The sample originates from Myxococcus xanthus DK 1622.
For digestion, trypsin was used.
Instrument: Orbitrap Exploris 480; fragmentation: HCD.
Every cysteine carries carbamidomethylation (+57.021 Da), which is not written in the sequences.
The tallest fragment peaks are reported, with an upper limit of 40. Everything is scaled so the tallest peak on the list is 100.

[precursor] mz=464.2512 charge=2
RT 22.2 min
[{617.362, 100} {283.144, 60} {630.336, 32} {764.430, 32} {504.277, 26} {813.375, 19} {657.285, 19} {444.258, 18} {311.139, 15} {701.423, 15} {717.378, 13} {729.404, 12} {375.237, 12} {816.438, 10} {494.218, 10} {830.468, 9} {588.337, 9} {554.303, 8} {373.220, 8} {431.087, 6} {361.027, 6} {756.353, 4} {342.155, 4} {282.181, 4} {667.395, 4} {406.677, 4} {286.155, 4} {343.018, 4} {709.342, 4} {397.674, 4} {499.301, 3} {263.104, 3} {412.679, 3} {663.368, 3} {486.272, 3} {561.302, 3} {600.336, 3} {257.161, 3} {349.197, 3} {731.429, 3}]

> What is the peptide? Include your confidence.
YFLETVR
Assignment confidence: 98%
Alternatives: none close

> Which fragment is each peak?
257.161: y2-NH3, 283.144: a2, 311.139: b2, 375.237: y3, 486.272: y4-H2O, 504.277: y4, 600.336: y5-NH3, 617.362: y5, 764.430: y6
Looks chimeric with: IGVYGMMR, charge 2, m/z 463.73; its peaks: 494.218: y4, 657.285: y5, 756.353: y6, 813.375: y7